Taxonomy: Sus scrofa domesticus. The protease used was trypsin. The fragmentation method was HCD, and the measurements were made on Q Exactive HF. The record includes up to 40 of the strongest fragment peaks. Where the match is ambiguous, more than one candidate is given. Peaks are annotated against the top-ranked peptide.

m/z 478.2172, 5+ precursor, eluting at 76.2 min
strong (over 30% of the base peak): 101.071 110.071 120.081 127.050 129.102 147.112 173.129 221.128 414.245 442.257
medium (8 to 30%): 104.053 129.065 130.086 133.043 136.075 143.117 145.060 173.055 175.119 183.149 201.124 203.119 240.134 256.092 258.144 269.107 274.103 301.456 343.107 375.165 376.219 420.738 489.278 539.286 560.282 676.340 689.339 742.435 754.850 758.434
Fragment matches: y1 +K = 147.11, y3 +TQ = 376.22, y4 +Y = 539.29, y5 +H = 676.34, y11^2 = 689.34, y12^2 +M = 754.85, y14^3 +AV = 560.28, b2 +GD = 173.06, b3 +T = 274.10, y1-18 = 129.10, y1-17 = 130.09, y2-17 = 258.14, b3-18 = 256.09, a2 = 145.06, internal MH = 269.11, imm(Q) = 101.07, imm(M) = 104.05, imm(H) = 110.07, imm(F) = 120.08, imm(C(cam)) = 133.04, imm(Y) = 136.08
Best match: GDTFQC[Carbamidomethyl]AVMHEALHNHYTQK [0.90]
PTMs: carbamidomethylation on C6
Formula: C102H151N31O32S2
Calculated mass: 2386.0583 Da
Error: -3.6 ppm
Bonds covered: 9 of 19
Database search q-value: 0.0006
Organism: Sus scrofa
Neutral mass: 2386.050 Da